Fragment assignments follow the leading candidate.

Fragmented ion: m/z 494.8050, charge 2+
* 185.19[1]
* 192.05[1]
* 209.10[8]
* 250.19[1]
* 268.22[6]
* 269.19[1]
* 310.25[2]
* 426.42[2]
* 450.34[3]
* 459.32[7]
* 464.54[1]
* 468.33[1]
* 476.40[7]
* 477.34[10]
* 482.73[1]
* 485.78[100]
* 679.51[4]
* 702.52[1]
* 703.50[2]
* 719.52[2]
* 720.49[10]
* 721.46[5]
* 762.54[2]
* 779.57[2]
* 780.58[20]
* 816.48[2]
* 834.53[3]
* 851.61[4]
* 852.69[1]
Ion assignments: b2 at 209.10; y2 at 268.22; y8-H2O^2+ at 450.34; y8^2+ at 459.32; p-H2O^2+ at 485.78; y6 at 679.51; b7 at 721.46; y7 at 780.58; b8-H2O at 816.48; b8 at 834.53
Candidate peptides: {"AHTNIALIK[Label:13C(6)15N(2)]": 0.99}
Chemical formula: C38[13C]6H77N11[15N]2O12 | Calculated mass: 987.5957 Da | Error: -0.2 ppm | Backbone bonds with an ion: 5 of 8 | From protein: diphosphomevalonate decarboxylase (mvaD, A0A0H3K6I2) | Residues: 9-17 | Protein's organism: Staphylococcus aureus | Observed mass: 987.595 Da

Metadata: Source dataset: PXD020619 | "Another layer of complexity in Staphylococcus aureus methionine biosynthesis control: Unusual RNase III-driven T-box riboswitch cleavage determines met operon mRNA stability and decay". Sample species: Staphylococcus aureus subsp. aureus str. Newman. Sample details: strain: Newman; material: cells; medium: chemically defined medium without methionine; treatment: methionine addition after methionine deprivation; dose: 10 mM methionine. enzyme=trypsin. Expect fragment mass errors of up to 0.5 m/z.